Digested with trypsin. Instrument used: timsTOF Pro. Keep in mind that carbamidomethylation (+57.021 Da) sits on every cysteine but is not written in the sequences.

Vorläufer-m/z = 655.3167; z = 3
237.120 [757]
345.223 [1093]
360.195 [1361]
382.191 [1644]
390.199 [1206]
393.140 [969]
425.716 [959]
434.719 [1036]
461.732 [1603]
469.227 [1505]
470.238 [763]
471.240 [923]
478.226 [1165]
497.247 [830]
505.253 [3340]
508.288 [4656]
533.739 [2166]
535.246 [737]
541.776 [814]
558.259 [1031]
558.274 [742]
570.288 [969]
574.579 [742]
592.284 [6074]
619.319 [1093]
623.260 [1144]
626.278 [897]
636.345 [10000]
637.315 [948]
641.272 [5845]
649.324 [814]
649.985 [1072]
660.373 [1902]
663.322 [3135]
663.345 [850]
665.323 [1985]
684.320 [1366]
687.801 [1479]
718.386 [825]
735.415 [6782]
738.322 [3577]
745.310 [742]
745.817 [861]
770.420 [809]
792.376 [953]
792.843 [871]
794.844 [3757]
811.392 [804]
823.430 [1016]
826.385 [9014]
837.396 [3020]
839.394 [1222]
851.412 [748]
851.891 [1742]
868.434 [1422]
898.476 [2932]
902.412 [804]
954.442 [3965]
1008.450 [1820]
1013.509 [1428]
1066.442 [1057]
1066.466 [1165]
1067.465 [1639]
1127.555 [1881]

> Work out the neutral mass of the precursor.
(m/z − 1.00728) × 3 = 1962.928 Da.

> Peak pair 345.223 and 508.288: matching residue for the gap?
Here the gap is 163.065, a match for tyrosine (Y) with its residue mass of 163.063.

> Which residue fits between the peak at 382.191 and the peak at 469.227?
The gap equals 87.036 and corresponds to serine (S), which has a residue mass of 87.032.

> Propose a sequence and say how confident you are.
1. MIHSGDPVNDYVQYAVR (99%)

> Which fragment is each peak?
345.223 = y3, 382.191 = b3, 393.140 = internal NDY, 469.227 = b4, 508.288 = y4, 533.739 = b10++, 619.319 = y5-NH3, 623.260 = b6-H2O, 636.345 = y5, 641.272 = b6, 649.324 = precursor-H2O+++, 718.386 = y6-NH3, 735.415 = y6, 738.322 = b7, 837.396 = b8, 851.412 = y15-H2O++, 851.891 = y15-NH3++, 898.476 = y7, 1013.509 = y8, 1066.466 = b10, 1127.555 = y9

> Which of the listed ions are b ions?
b3, b4, b6, b7, b8 and b10.

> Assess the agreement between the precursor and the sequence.
Error in ppm: +1.3 (calculated m/z 655.3159).